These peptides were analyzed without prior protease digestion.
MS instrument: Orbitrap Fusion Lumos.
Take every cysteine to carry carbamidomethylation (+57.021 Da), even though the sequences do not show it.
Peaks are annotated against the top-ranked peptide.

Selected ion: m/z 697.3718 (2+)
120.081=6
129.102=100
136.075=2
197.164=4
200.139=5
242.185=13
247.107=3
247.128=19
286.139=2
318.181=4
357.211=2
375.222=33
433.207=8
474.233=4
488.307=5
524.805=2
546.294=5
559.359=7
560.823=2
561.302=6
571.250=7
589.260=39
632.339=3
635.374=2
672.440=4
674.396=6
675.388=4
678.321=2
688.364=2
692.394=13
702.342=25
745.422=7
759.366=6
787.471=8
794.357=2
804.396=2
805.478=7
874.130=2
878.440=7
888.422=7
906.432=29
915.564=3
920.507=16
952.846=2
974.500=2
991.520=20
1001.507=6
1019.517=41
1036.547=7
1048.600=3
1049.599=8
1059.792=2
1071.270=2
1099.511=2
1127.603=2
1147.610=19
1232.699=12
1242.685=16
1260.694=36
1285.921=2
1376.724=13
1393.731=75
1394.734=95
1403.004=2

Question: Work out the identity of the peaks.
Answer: 1394.734 prec+ isotope, 1393.731 prec+, 1019.517 b9+, 589.260 b5+, 1260.694 b11+, 375.222 y3+, 906.432 b8+, 702.342 b6+, 991.520 a9+, 1147.610 b10+, 247.128 y2+, 1242.685 b11-H2O+, 920.507 y8+, 692.394 y6+, 242.185 internal IK, 1232.699 a11+, 787.471 y7-H2O+, 433.207 internal DIGF, 805.478 y7+, 878.440 a8+, 888.422 b8-H2O+, 571.250 b5-H2O+, 759.366 b7+, 120.081 immonium F, 1001.507 b9-H2O+, 488.307 y4+, 200.139 internal AK, 318.181 internal IGF, 474.233 b4+, 247.107 a2+, 1048.600 y9+, 524.805 y9++, 357.211 y3-H2O+, 136.075 immonium Y, 688.364 prec-H2O++, 286.139 internal DIG, 635.374 y5+

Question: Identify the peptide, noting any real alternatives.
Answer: [-17.0265]-QYAKDIGFIKLD (almost certain)

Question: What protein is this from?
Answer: Small ribosomal subunit protein uS14 (RPS29, P62273, Homo sapiens), residues 45 to 56.

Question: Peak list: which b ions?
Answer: b4, b5, b6, b7, b8, b9, b10 and b11.

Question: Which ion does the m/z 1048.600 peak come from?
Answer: The ion y9+ accounts for m/z 1048.600: the last 9 residues (KDIGFIKLD), charge 1+.